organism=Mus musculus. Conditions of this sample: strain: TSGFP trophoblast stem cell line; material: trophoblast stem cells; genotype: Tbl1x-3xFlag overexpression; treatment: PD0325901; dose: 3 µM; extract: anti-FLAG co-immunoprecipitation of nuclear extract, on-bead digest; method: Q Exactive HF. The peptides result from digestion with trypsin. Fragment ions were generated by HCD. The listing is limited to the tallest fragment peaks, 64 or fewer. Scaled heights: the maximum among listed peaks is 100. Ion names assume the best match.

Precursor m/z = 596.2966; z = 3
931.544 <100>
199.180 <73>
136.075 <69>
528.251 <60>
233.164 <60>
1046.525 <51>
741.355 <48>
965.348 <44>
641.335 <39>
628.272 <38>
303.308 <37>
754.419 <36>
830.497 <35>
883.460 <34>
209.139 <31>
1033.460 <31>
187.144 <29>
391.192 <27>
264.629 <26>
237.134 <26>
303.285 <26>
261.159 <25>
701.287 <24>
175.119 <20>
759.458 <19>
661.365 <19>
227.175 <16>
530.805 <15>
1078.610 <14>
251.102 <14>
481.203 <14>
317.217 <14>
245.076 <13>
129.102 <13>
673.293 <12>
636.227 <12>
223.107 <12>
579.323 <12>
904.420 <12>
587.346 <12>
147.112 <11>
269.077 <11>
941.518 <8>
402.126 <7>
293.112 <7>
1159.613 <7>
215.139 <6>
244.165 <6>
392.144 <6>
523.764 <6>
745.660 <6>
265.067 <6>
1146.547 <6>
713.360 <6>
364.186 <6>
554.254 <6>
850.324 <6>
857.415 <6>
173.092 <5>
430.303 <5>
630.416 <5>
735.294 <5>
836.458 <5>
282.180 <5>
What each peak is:
m/z 136.08: Imm-Y
m/z 175.12: y1
m/z 199.18: internal LL-CO
m/z 209.14: a2
m/z 227.18: internal LL
m/z 237.13: b2
m/z 245.08: internal DE
m/z 264.63: y4²⁺
m/z 293.11: internal YE
m/z 391.19: y3
m/z 392.14: internal DEF
m/z 481.20: b4
m/z 523.76: y8²⁺
m/z 528.25: y4
m/z 628.27: b5
m/z 641.34: y5
m/z 713.36: a6
m/z 741.36: b6
m/z 754.42: y6
m/z 883.46: y7
m/z 904.42: b7
m/z 1033.46: b8
m/z 1046.53: y8
m/z 1146.55: b9
m/z 1159.61: y9
Proposed peptides:
* HVDEFIYELLHSER: 99%
Modifications: none; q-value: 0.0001; Protein's organism: Mus musculus; Measured neutral mass: 1785.868 Da; Order not shown by the fragments: H1-V2, D3-E4, S12-E13
Apparently also in the isolation window: LFTAESLIGLK (2+), giving y1 147.11, b2 261.16, y3 317.22, y4 430.30, y6 630.42, y7 759.46, y8 830.50, y9 931.54, y10 1078.61